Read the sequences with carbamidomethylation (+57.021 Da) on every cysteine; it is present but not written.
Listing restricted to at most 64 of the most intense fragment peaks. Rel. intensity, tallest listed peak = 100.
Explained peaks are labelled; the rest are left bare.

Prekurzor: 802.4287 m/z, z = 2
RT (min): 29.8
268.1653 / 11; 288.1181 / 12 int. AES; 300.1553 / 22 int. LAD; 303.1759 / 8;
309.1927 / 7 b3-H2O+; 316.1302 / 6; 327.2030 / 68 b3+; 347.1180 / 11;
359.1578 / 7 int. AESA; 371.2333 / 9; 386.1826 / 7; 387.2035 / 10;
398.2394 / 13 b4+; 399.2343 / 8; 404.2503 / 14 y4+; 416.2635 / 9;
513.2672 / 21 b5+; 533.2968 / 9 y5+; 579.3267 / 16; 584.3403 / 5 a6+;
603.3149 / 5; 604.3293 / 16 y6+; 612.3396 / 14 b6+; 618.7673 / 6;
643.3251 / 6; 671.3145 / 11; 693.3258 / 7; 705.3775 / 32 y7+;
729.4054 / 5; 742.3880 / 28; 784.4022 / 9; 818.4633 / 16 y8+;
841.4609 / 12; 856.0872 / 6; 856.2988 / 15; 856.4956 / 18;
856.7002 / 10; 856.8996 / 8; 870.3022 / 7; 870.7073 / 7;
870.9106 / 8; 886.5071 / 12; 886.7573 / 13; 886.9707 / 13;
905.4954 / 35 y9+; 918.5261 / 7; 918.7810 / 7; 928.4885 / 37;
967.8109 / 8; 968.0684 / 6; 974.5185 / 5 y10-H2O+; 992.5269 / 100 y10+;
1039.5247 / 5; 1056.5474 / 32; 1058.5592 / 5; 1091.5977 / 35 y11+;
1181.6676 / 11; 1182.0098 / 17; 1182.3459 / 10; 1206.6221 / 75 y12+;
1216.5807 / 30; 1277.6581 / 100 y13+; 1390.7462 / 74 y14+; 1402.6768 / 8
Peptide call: NVLADVSSLTAESAVK, probability 99%
Elemental formula: C68H118N18O26
Precursor error: -2.3 ppm
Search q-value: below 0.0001
Source protein: Kinetoplast-associated protein (MXAN_2297, Q1DA05)
Protein positions: 52-67
Organism: Myxococcus xanthus
Precursor neutral mass: 1602.843 Da
Probable second peptide in the scan: SLWCQSVYYLQR (2+), giving 303.1759 -> y2+, 387.2035 -> b3+, 416.2635 -> y3+, 579.3267 -> y4+, 742.3880 -> y5+, 841.4609 -> y6+, 928.4885 -> y7+, 1056.5474 -> y8+, 1216.5807 -> y9+

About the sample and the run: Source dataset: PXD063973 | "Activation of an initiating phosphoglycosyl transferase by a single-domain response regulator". The sample material stems from Myxococcus xanthus DK 1622. Protease: trypsin. Peptides were fragmented with HCD and the spectra were recorded on Orbitrap Exploris 480.